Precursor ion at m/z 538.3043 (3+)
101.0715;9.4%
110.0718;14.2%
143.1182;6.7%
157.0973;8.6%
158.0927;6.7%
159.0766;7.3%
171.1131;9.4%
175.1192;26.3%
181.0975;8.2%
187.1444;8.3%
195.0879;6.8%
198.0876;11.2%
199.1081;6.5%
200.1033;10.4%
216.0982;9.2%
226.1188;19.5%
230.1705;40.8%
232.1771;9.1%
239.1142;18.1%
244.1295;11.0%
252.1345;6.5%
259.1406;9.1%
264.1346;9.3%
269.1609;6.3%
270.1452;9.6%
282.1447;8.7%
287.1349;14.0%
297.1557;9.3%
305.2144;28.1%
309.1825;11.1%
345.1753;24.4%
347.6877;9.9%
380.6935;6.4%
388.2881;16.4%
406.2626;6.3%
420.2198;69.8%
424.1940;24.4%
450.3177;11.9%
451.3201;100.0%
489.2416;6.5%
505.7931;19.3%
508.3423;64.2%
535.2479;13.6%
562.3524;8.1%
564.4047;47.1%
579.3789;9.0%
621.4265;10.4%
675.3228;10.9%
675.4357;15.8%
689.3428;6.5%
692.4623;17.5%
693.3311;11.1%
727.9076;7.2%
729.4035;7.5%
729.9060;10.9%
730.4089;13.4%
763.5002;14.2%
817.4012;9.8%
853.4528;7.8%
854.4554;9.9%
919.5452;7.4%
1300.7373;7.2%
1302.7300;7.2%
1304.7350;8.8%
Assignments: y1 +K[TMTpro] = 451.32, y2 +G = 508.34, y3 +L = 621.43, b2 +TH = 239.11, b4 +GQ = 424.19, b7 +PAT = 693.33, y10-NH3 = 1300.74, b7-H2O = 675.32, internal PAT-H2O = 252.13, internal PAT = 270.15, internal QPA = 297.16, Imm-Q = 101.07, Imm-H = 110.07, whole tag = 305.21
Matches:
1. THGQPATPTTLGK[TMTpro], probability 0.99
Modifications: a TMTpro tag on K13; Formula: C64[13C]7H118N18[15N]2O22; Monoisotopic mass: 1611.8905 Da; Matched intensity: 33%; Cleavages seen: 6 of 12; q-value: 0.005; Observed mass: 1611.891 Da

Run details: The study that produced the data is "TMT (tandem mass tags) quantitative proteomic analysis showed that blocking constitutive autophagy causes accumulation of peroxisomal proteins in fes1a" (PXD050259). The sample was prepared from Arabidopsis thaliana. Experimental condition: material: seedlings; medium: MS solid medium. Protease: trypsin. For these measurements the instrument was Q Exactive HF and fragmentation was done by HCD.